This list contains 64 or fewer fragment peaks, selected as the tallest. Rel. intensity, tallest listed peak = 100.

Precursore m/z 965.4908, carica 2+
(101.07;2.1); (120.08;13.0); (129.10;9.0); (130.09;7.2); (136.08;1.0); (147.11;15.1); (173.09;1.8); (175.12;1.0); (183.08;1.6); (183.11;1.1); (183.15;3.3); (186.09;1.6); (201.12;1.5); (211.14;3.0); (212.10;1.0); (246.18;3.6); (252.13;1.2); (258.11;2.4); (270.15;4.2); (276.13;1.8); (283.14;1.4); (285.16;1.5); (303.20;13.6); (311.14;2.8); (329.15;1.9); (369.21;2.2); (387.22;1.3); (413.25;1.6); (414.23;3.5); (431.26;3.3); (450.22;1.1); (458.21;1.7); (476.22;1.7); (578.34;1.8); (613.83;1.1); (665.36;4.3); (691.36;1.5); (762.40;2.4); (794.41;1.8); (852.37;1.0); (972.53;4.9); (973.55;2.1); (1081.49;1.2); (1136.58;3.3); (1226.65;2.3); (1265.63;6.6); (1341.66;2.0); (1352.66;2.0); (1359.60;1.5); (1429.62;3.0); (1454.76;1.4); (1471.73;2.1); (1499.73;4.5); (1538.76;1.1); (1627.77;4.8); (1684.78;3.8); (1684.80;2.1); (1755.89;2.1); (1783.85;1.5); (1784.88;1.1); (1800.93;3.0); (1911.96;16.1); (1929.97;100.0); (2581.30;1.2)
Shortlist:
- EAGAFIDRYLESFQGVK - very strong
PTMs: none
Elemental formula: C88H132N22O27
Precursor mass error: +2.0 ppm
Intensity explained: 78%
Backbone bonds with an ion: 12 of 16
Source protein: DNA polymerase I (polA, O34996)
Residues: 735-751
Explained peaks:
(101.07;2.1) [Q immonium]; (120.08;13.0) [F immonium]; (129.10;9.0) [y1-H2O]; (130.09;7.2) [y1-NH3]; (136.08;1.0) [Y immonium]; (147.11;15.1) [y1]; (173.09;1.8) [a2]; (175.12;1.0) [?]; (183.08;1.6) [b2-H2O]; (183.11;1.1) [?]; (183.15;3.3) [?]; (186.09;1.6) [?]; (201.12;1.5) [?]; (211.14;3.0) [?]; (212.10;1.0) [?]; (246.18;3.6) [y2]; (252.13;1.2) [?]; (258.11;2.4) [b3]; (270.15;4.2) [?]; (276.13;1.8) [internal-GAF]; (283.14;1.4) [?]; (285.16;1.5) [internal-QGV]; (303.20;13.6) [y3]; (311.14;2.8) [b4-H2O]; (329.15;1.9) [b4]; (369.21;2.2) [?]; (387.22;1.3) [?]; (413.25;1.6) [y4-H2O]; (414.23;3.5) [y4-NH3]; (431.26;3.3) [y4]; (450.22;1.1) [?]; (458.21;1.7) [b5-H2O]; (476.22;1.7) [b5]; (578.34;1.8) [y5]; (613.83;1.1) [y10++]; (665.36;4.3) [y6]; (691.36;1.5) [?]; (762.40;2.4) [?]; (794.41;1.8) [y7]; (852.37;1.0) [?]; (972.53;4.9) [?]; (973.55;2.1) [?]; (1081.49;1.2) [?]; (1136.58;3.3) [b10]; (1226.65;2.3) [y10]; (1265.63;6.6) [b11]; (1341.66;2.0) [?]; (1352.66;2.0) [b12]; (1359.60;1.5) [?]; (1429.62;3.0) [?]; (1454.76;1.4) [y12]; (1471.73;2.1) [a13]; (1499.73;4.5) [b13]; (1538.76;1.1) [?]; (1627.77;4.8) [b14]; (1684.78;3.8) [?]; (1684.80;2.1) [b15]; (1755.89;2.1) [a16]; (1783.85;1.5) [b16]; (1784.88;1.1) [?]; (1800.93;3.0) [y16]; (1911.96;16.1) [?]; (1929.97;100.0) [precursor]; (2581.30;1.2) [?]

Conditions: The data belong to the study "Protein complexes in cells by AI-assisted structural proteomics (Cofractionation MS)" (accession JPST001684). The biological source of the sample is Bacillus subtilis subsp. subtilis str. 168. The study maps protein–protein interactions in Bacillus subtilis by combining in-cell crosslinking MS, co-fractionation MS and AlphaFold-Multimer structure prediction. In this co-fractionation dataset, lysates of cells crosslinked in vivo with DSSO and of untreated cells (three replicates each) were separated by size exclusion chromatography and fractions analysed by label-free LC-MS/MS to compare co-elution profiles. Conditions of this sample: strain: 168. Digestion: trypsin. The instrument was Q Exactive.